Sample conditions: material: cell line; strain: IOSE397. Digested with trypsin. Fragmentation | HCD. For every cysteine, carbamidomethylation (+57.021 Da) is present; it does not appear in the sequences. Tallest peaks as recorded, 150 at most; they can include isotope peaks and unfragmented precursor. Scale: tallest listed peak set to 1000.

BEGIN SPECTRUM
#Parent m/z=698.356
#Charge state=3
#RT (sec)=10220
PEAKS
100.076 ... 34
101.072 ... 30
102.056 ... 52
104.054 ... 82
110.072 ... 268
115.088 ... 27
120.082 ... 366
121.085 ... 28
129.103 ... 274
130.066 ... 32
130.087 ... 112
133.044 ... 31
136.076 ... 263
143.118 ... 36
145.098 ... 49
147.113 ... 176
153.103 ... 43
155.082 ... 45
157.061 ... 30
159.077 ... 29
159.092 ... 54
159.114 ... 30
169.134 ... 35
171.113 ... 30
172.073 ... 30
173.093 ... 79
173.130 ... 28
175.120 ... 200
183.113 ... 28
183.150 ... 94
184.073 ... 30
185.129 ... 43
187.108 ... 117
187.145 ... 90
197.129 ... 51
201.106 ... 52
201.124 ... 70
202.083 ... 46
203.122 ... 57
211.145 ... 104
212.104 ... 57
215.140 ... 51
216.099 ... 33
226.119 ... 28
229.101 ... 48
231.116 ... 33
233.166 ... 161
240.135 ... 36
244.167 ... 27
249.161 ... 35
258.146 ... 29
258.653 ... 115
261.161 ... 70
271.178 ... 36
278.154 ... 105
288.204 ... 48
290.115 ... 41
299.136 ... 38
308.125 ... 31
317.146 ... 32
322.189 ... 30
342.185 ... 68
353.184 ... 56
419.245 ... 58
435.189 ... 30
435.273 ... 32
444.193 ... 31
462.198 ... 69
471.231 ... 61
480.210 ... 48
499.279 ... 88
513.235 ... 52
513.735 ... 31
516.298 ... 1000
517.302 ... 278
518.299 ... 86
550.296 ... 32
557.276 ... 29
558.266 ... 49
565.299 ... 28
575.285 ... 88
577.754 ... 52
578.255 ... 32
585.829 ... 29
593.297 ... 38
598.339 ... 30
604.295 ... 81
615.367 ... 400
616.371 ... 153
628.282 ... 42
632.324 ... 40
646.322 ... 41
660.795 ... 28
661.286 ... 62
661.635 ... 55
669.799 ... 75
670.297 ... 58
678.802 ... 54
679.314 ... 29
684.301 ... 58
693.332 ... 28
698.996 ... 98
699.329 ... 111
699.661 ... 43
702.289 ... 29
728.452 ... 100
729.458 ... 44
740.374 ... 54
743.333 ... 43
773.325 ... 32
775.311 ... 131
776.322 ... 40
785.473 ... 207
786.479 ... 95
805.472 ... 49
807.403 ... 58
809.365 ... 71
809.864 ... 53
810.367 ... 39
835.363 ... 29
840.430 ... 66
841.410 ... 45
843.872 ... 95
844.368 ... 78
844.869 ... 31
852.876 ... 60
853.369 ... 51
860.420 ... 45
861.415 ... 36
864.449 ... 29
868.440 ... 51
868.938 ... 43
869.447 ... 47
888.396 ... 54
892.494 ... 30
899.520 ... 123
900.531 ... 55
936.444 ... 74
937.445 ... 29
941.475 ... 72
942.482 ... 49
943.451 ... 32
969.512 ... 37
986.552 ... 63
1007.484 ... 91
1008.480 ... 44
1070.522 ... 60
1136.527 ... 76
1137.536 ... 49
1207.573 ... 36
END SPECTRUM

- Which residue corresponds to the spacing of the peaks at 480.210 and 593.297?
  Gap 113.087: leucine or isoleucine (L/I), residue mass 113.084.

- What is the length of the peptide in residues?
  Length: 21 residues.

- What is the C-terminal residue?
  Arginine, symbol R.

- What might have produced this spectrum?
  {"ATGSYIAGTNGNSNGLVPMLR": 0.99}

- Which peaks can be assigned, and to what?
  516.298 y4, 615.367 y5, 517.302 y4 isotope, 136.076 imm. Y, 785.473 y7, 175.120 y1, 616.371 y5 isotope, 899.520 y8, 258.653 y4++, 728.452 y6, 786.479 y7 isotope, 575.285 b6-H2O, 104.054 imm. M, 173.093 b2, 936.444 b10, 462.198 b5-H2O, 342.185 internal-PML, 986.552 y9, 419.245 y3, 212.104 b3-H2O, 201.106 internal-PM-CO, 197.129 internal-VP, 145.098 a2, 480.210 b5, 288.204 y2, 229.101 internal-PM, 202.083 internal-NS, 155.082 b2-H2O, 729.458 y6 isotope, 185.129 internal-IA, 646.322 b7-H2O, 290.115 internal-GSY-H2O, 299.136 b4-H2O, 593.297 b6, 271.178 y2-NH3, 143.118 internal-GL-CO, 169.134 internal-VP-CO, 216.099 internal-TN, 317.146 b4, 308.125 internal-GSY, 598.339 y5-NH3, 172.073 internal-NG, 171.113 internal-GL, 184.073 internal-NS-H2O, 937.445 b10 isotope, 159.077 internal-TG, 565.299 a6

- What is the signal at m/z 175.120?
  mz=175.120; ion=y1; description=the last residue (R), charge 1+